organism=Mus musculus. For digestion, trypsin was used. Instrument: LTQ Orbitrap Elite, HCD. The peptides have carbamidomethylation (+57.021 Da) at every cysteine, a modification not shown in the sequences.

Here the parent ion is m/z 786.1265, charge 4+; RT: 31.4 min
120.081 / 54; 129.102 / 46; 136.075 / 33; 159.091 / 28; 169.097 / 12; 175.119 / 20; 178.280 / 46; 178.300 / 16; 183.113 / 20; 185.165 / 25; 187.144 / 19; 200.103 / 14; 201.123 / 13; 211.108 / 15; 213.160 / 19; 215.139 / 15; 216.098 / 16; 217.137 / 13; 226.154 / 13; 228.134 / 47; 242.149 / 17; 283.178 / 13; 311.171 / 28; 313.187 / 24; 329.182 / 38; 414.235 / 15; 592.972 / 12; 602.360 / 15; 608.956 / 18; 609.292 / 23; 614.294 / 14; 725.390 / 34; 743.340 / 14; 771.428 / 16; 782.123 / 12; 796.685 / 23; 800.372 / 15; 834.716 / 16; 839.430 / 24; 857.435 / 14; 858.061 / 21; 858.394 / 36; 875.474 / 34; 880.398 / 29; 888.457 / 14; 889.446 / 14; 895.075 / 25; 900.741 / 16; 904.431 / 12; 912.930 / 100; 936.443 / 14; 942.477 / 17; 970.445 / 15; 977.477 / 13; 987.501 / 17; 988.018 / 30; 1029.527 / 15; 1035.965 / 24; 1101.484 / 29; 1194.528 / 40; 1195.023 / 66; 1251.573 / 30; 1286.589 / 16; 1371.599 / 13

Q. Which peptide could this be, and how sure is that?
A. INTLQAIWMMDPKDISEFQHEEFYR
ID confidence: confident

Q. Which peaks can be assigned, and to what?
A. 120.081 F immonium | 136.075 Y immonium | 159.091 W immonium | 175.119 y1 | 183.113 internal-IS-H2O | 187.144 internal-TL-CO | 200.103 internal-QA | 201.123 internal-IS | 211.108 b2-NH3 | 215.139 internal-TL | 216.098 internal-NT | 226.154 internal-PK | 228.134 b2 | 242.149 internal-LQ | 311.171 b3-H2O | 313.187 internal-LQA | 329.182 b3 | 414.235 internal-TLQA | 608.956 y14 3+ | 609.292 y14 3+ M+1 | 614.294 y4 | 743.340 y5 | 796.685 y18 3+ | 858.061 y20 3+ | 858.394 y20 3+ M+1 | 880.398 y6 | 900.741 y21 3+ | 912.930 y14 2+ | 970.445 y15 2+ | 1035.965 y16 2+ | 1101.484 y17 2+ | 1194.528 y18 2+ | 1195.023 y18 2+ M+1 | 1286.589 y20 2+ | 1371.599 y10

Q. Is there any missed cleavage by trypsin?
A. 1, located after K13.

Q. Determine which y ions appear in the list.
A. y1, y4, y5, y6, y10, y14, y15, y16, y17, y18, y20 and y21.